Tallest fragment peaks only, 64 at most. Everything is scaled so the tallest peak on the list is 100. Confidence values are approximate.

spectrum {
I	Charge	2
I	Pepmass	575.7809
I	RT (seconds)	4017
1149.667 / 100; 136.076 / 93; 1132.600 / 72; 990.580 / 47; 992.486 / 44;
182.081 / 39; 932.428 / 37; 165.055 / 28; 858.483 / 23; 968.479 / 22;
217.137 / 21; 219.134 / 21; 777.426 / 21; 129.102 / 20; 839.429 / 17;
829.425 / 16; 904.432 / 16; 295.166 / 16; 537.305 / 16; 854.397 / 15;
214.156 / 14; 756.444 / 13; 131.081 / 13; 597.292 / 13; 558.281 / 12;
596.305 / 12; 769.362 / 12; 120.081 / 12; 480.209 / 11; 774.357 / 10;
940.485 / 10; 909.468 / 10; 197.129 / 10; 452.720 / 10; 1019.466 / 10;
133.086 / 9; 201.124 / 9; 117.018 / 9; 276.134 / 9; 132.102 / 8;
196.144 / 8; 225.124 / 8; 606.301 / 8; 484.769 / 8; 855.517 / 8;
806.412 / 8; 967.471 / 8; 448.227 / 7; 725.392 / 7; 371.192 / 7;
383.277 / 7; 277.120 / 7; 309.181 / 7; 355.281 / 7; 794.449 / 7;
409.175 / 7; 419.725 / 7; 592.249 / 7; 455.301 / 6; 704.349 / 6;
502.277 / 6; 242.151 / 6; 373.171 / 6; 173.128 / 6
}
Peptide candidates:
* SAYQRYYSL [almost certain, 99%]
Monoisotopic mass: 1149.5455 Da | Precursor mass error: +1.5 ppm | Intensity explained: 27%
Fragment ions: 131.081 -> a2 | 132.102 -> y1 | 136.076 -> imm. Y | 201.124 -> y2-18 | 219.134 -> y2 | 606.301 -> b5 | 769.362 -> b6 | 829.425 -> y6 | 904.432 -> a7 | 932.428 -> b7 | 992.486 -> y7 | 1019.466 -> b8

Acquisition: The sample under study is from Homo sapiens. Conditions of this sample: material: primary tumor tissue (colon); clinical group: colorectal signet ring cell carcinoma; extract: HLA class I peptides (W6/32 immunoprecipitation). The experiment did not involve protease digestion of the sample. MS used: Orbitrap Ascend.